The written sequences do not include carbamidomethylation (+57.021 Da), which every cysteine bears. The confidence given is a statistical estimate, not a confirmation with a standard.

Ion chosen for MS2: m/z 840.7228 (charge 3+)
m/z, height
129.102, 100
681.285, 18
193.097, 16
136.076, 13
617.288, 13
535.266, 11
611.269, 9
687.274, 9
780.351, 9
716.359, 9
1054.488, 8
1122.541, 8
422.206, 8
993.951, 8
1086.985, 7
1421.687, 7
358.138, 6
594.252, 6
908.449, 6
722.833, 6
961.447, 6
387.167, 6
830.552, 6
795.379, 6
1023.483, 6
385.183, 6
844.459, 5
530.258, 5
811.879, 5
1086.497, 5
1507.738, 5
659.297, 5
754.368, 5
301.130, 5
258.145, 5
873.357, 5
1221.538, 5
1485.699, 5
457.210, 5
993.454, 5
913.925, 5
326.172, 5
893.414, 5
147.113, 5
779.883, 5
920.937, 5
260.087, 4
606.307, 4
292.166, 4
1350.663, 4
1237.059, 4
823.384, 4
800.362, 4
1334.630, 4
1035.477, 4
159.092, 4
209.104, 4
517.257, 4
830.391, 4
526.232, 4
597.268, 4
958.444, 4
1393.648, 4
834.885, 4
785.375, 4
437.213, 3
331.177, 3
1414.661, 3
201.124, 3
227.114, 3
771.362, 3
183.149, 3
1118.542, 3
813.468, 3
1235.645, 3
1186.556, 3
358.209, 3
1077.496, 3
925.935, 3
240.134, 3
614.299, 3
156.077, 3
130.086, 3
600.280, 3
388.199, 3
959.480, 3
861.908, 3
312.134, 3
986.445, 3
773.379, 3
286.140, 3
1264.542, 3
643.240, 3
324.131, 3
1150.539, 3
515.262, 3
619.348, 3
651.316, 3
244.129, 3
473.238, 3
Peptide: GYKWAEYHADIYDKVSGDM(+15.99)QK
Est. probability: 99%
Also possible: nothing close
Modified residues: oxidation on M19; Backbone bonds with an ion: 17 of 20; Source protein: 14 kDa phosphohistidine phosphatase (PHPT1, Q9NRX4); Position in protein: 46-66; Taxon: Homo sapiens; Observed mass: 2519.147 Da; Residues whose order the peaks leave open: G1-Y2, G17-D18, M19-Q20
Ion assignments:
| m/z | ion |
|---|---|
| 129.102 | y1-H2O |
| 130.086 | y1-NH3 |
| 136.076 | Y immonium |
| 147.113 | y1 |
| 159.092 | W immonium |
| 193.097 | a2 |
| 244.129 | VSG internal |
| 258.145 | y2-NH3 |
| 260.087 | SGD internal |
| 324.131 | HAD internal |
| 331.177 | b3-H2O |
| 358.209 | y3-CH4SO |
| 387.167 | WAE internal |
| 422.206 | y3 |
| 437.213 | HADI internal |
| 473.238 | y4-CH4SO |
| 515.262 | KWAE internal |
| 517.257 | b4-H2O |
| 530.258 | y5-CH4SO |
| 535.266 | b4 |
| 594.252 | y5 |
| 606.307 | b5 |
| 611.269 | b10^2 |
| 617.288 | y6-CH4SO |
| 659.297 | b11-NH3^2 |
| 681.285 | y6 |
| 716.359 | y7-CH4SO |
| 779.883 | y14-CH4SO^2 |
| 780.351 | y7 |
| 811.879 | y14^2 |
| 844.459 | y8-CH4SO |
| 861.908 | b14-H2O^2 |
| 893.414 | y15^2 |
| 908.449 | y8 |
| 959.480 | y9-CH4SO |
| 993.454 | y17^2 |
| 993.951 | y17^2 13C |
| 1023.483 | y9 |
| 1035.477 | b8 |
| 1054.488 | y18-CH4SO^2 |
| 1077.496 | y18-H2O^2 |
| 1086.497 | y18^2 |
| 1118.542 | y19-CH4SO^2 |
| 1122.541 | y10-CH4SO |
| 1150.539 | y19^2 |
| 1186.556 | y10 |
| 1221.538 | b10 |
| 1334.630 | b11 |
| 1350.663 | y12-CH4SO |
| 1414.661 | y12 |
| 1485.699 | y13 |

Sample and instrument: The sample under study is from Homo sapiens. The sample: clinical group: histologically normal; time: fetal; material: ovary; extract: basic reversed-phase peptide fractionation; method: basic reversed-phase fractionation, LTQ Orbitrap Elite; fraction: 22. Proteins were subjected to digestion with trypsin. Acquired with HCD fragmentation.